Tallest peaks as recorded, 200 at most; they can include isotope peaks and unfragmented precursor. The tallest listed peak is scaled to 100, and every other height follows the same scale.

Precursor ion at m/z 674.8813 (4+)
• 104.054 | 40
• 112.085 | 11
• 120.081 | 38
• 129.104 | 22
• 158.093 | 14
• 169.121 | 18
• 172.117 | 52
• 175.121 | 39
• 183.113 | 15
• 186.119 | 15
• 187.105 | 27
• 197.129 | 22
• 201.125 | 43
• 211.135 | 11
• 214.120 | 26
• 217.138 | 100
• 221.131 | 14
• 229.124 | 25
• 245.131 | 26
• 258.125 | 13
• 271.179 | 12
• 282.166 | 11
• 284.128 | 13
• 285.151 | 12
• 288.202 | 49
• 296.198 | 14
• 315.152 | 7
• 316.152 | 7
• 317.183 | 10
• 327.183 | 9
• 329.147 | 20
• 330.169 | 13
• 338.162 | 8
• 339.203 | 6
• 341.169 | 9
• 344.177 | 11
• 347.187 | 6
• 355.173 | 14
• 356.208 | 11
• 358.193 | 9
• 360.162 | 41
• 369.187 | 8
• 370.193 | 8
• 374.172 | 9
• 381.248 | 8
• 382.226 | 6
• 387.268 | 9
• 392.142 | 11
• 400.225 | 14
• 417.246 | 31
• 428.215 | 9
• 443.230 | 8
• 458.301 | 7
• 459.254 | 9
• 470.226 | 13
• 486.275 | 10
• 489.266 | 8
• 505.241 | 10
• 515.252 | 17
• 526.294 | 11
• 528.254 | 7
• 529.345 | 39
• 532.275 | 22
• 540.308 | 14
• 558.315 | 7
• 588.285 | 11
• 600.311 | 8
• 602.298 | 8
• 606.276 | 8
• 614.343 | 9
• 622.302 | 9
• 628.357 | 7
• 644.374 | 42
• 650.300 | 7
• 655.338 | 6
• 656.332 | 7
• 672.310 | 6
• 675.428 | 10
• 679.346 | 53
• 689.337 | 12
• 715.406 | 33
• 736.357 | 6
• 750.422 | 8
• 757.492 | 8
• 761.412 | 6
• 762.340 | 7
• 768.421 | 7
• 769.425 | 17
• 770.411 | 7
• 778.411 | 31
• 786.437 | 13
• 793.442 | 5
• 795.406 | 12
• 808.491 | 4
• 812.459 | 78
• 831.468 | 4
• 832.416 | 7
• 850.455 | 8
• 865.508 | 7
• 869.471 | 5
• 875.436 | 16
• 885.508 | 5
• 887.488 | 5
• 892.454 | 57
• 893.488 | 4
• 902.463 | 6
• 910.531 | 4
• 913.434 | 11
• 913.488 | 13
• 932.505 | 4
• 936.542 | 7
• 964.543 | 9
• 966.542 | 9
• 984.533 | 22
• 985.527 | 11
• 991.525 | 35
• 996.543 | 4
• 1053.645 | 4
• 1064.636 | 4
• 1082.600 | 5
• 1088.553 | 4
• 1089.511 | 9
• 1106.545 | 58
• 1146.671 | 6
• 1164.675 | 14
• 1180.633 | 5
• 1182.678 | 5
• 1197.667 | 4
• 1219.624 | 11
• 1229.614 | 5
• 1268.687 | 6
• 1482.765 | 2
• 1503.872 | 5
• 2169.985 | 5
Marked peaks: 120.081 -> immonium F; 158.093 -> y1-NH3; 175.121 -> y1; 201.125 -> a2; 296.198 -> internal PVV; 329.147 -> internal ADAA; 387.268 -> y3; 458.301 -> y4; 470.226 -> b5-H2O; 529.345 -> y5; 644.374 -> y6; 655.338 -> b7-H2O; 656.332 -> b7-NH3; 715.406 -> y7; 750.422 -> b15++; 768.421 -> b8-H2O; 770.411 -> b16-NH3++; 786.437 -> b8; 812.459 -> y8; 913.488 -> y9; 964.543 -> b10-H2O; 966.542 -> y10-H2O; 984.533 -> y10; 1146.671 -> y24-H2O++; 1164.675 -> b12-H2O; 1180.633 -> y13-NH3; 1182.678 -> b12; 1197.667 -> y13; 1268.687 -> y14
Leading candidate: EVASTGKLPVVTFVAGGVATPADAALVR
ID confidence: highly likely
Close rivals: none
Modified residues: none | Molecular formula: C121H202N32O37 | Intensity explained: 26% | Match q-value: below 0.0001
Probably mixed in: MLDVNVFDELR/2 at m/z 675.84, with 245.131 -> b2; 288.202 -> y2; 417.246 -> y3; 778.411 -> y6; 892.454 -> y7; 1106.545 -> y9; 1219.624 -> y10

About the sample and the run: The sample analysed here came from Corynebacterium glutamicum ATCC 13032. Proteolysis: trypsin. Acquired on TripleTOF 6600.